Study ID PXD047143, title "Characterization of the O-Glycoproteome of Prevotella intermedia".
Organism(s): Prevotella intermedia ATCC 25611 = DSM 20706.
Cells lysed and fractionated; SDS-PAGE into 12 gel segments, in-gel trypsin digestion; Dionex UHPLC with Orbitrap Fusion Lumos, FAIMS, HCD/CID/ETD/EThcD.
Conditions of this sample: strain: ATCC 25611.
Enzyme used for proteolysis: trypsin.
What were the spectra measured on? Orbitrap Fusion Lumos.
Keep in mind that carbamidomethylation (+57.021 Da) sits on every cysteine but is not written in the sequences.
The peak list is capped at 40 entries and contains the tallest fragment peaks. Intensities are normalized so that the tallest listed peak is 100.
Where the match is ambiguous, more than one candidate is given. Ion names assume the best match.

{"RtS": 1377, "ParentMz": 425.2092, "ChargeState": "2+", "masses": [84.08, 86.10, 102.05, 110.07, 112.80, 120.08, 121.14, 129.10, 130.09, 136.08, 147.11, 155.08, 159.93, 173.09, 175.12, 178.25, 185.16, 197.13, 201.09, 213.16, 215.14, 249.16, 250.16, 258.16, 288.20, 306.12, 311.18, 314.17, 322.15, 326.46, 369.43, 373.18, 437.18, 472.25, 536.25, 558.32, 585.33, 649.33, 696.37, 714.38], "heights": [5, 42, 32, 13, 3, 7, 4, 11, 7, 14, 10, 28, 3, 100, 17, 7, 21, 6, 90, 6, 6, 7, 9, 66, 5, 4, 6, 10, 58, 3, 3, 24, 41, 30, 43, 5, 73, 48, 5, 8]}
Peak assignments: 175.12 = y_1 +R, 322.15 = y_2 +M(+15.99), 437.18 = y_3 +D, 536.25 = y_4 +V, 649.33 = y_5 +L, 201.09 = b_2 +AE, 314.17 = b_3 +L, 258.16 = y_2-CH4SO, 373.18 = y_3-CH4SO, 472.25 = y_4-CH4SO, 585.33 = y_5-CH4SO, 714.38 = y_6-CH4SO, 173.09 = a_2, 185.16 = internal LV-CO, 213.16 = internal LV, 86.10 = imm L/I, 102.05 = imm E
Likeliest peptide: AELVDM(+15.99)R, probability 99%
Monoisotopic mass: 848.4062 Da
Matched intensity: 81%
Cleavages seen: 5 of 6
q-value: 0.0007
Observed mass: 848.404 Da
Stretches of unproven order: A1-E2